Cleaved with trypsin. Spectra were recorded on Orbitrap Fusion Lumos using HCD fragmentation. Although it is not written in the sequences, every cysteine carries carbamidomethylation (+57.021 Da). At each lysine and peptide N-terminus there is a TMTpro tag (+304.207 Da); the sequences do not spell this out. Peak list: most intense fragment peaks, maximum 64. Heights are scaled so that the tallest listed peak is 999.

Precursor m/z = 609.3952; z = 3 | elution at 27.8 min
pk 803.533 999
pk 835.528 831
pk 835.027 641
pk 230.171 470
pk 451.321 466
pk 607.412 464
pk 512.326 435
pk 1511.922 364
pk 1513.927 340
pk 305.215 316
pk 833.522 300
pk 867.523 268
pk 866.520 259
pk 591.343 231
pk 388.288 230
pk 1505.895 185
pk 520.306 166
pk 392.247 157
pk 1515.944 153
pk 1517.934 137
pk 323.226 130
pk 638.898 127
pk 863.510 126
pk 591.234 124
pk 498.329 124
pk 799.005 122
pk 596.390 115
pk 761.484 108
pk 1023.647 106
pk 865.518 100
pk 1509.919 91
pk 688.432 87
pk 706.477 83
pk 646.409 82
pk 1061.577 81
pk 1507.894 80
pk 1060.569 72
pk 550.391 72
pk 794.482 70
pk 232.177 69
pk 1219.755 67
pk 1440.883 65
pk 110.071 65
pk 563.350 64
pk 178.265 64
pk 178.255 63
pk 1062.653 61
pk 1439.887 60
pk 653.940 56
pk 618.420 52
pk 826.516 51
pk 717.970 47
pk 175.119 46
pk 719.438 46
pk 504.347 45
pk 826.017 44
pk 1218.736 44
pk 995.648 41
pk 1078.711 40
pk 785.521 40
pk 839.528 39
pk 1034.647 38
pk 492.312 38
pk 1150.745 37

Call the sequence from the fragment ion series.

Since the precursor at m/z 609.3952 has charge 3+, its neutral mass is 1825.164 Da.

In the y series, reading runs from the C-terminus and begins at water plus a proton (19.018):
y1 451.321: +432.303 = K(+304.21)
y2 550.391: +99.070 = V
y3 607.412: +57.021 = G
y4 706.477: +99.065 = V
y5 803.533: +97.056 = P
The whole peptide (MH+) lies 1022.64 above the last y ion, matching a gap that this step does not resolve

Series: b; read from: N-terminus; start: a proton (1.007):
b1 392.247: +391.240 = S with the terminal +304.21
b2 520.306: +128.059 = Q
b3 591.343: +71.037 = A
b4 1023.647: +432.304 = K(+304.21)

The peptide that matches is SQAKPVGVK, with a calculated mass of 1825.161 Da.

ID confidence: 99%
Fragment ions:
305.215	intact tag
392.247	b1
451.321	y1
492.312	a2
512.326	b4^2
520.306	b2
550.391	y2
563.350	a3
591.343	b3
607.412	y3
618.420	y6^2
638.898	b7^2
653.940	y7^2
688.432	b8^2
706.477	y4
717.970	y8^2
803.533	y5
995.648	a4
1023.647	b4